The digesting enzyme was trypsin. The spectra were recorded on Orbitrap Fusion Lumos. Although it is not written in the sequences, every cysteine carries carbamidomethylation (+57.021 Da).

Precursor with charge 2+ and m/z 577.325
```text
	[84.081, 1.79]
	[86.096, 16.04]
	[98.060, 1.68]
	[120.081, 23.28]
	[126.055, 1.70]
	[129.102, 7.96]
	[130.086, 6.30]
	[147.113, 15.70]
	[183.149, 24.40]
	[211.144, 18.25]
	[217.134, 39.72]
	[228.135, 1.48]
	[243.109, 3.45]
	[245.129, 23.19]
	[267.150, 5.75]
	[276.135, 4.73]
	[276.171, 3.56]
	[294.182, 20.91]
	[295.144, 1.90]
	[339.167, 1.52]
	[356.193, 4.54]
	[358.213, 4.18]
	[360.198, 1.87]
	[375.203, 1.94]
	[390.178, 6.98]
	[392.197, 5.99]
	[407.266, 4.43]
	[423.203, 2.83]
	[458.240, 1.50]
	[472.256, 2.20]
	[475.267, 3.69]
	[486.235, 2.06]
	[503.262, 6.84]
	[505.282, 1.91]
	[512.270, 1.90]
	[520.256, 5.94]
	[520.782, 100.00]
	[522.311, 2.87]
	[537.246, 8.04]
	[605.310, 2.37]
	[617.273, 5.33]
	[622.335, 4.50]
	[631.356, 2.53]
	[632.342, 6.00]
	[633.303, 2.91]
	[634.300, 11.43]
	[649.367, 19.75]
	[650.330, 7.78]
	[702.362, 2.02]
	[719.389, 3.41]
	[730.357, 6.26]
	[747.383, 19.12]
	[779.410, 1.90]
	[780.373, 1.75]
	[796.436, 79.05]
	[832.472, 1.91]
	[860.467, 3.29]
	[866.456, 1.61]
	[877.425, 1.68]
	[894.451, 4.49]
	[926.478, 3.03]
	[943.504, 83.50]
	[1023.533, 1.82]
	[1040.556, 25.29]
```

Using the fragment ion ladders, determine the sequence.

Given a precursor m/z of 577.325 and a charge of 2+, the neutral mass equals 1152.635 Da.

Beginning at water plus a proton (19.018), read the y ions from the C-terminus:
y1 147.113: +128.095 = K
y2 294.182: +147.069 = F
y3 407.266: +113.084 = L/I
y5 649.367: +242.101 = a gap consistent with N + Q
y6 796.436: +147.069 = F
y7 943.504: +147.068 = F
y8 1040.556: +97.052 = P
Between the last y ion and the whole peptide (MH+): 113.09 = L/I

b series, read from the N-terminus, starting from a proton (1.007):
b2 211.144: +210.137 = a gap consistent with L/I + P
b3 358.213: +147.069 = F
b4 505.282: +147.069 = F
b6 747.383: +242.101 = a gap consistent with N + Q
b7 860.467: +113.084 = L/I
From the last b ion to the whole peptide (MH+, less water): 275.17 = a gap consistent with F + K

These singly charged ions give only part of the sequence: LPFF[242.101 Da]LFK. Read L as L or I.

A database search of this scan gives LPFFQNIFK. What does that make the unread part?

The gap of 242.101 is QN, calculated 242.102.
The whole peptide comes to 1152.633 Da, against 1152.635 measured.

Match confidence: confident, 99%
Labelled peaks: 84.081 is imm. K-NH3 | 86.096 is imm. L/I | 120.081 is imm. F | 129.102 is y1-H2O | 130.086 is y1-NH3 | 147.113 is y1 | 183.149 is a2 | 211.144 is b2 | 217.134 is internal-PF-CO | 228.135 is internal-NI | 243.109 is internal-QN | 245.129 is internal-PF | 267.150 is internal-FF-CO | 276.135 is internal-FQ | 276.171 is y2-H2O | 294.182 is y2 | 295.144 is internal-FF | 356.193 is internal-QNI | 358.213 is b3 | 375.203 is internal-NIF | 390.178 is internal-FQN | 392.197 is internal-PFF | 407.266 is y3 | 423.203 is internal-FFQ | 472.256 is y7++ | 503.262 is internal-FQNI | 505.282 is b4 | 512.270 is y8-NH3++ | 520.256 is internal-PFFQ | 520.782 is y8++ | 537.246 is internal-FFQN | 632.342 is y5-NH3 | 634.300 is internal-PFFQN | 649.367 is y5 | 719.389 is a6 | 730.357 is b6-NH3 | 747.383 is b6 | 779.410 is y6-NH3 | 796.436 is y6 | 832.472 is a7 | 860.467 is b7 | 926.478 is y7-NH3 | 943.504 is y7 | 1023.533 is y8-NH3 | 1040.556 is y8